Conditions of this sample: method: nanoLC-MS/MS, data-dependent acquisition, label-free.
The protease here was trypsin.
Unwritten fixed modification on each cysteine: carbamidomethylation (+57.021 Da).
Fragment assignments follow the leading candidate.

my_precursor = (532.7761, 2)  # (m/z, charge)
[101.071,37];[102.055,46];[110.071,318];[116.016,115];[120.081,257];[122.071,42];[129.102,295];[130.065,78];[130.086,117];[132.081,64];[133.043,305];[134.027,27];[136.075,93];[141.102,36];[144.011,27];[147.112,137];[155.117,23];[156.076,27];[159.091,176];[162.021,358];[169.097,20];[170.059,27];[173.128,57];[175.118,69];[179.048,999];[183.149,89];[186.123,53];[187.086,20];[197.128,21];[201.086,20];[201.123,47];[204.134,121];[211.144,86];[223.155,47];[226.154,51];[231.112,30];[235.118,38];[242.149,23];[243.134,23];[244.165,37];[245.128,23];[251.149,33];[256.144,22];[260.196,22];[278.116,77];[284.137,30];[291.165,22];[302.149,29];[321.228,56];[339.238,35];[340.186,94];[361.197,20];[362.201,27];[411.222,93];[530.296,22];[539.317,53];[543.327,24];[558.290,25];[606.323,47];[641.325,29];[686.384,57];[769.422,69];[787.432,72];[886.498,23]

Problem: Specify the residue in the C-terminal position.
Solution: Cysteine, C.

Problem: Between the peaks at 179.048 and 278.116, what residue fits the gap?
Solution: The separation is 99.068, consistent with valine (V) at residue mass 99.068.

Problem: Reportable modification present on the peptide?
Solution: The answer is no.

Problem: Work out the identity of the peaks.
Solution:
- 179.05: y1
- 278.12: y2
- 226.15: b2
- 339.24: b3
- 539.32: b5
- 686.38: b6
- 787.43: b7
- 886.50: b8
- 321.23: b3-H2O
- 769.42: b7-H2O
- 340.19: internal PLE
- 411.22: internal PLEA
- 558.29: internal PLEAF
- 102.06: imm. E
- 120.08: imm. F
- 133.04: imm. C(cam)

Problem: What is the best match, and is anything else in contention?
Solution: KPLEAFTVC
P(correct): 0.99

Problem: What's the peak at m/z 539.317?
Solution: The peak at m/z 539.317 is assigned to b5, which represents the first 5 residues (KPLEA), charge 1+.

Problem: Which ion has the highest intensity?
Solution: mz=179.048; ion=y1; description=the last residue (C), charge 1+

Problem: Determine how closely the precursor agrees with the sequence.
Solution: Referenced to the computed m/z of 532.7759, the error is +0.4 ppm.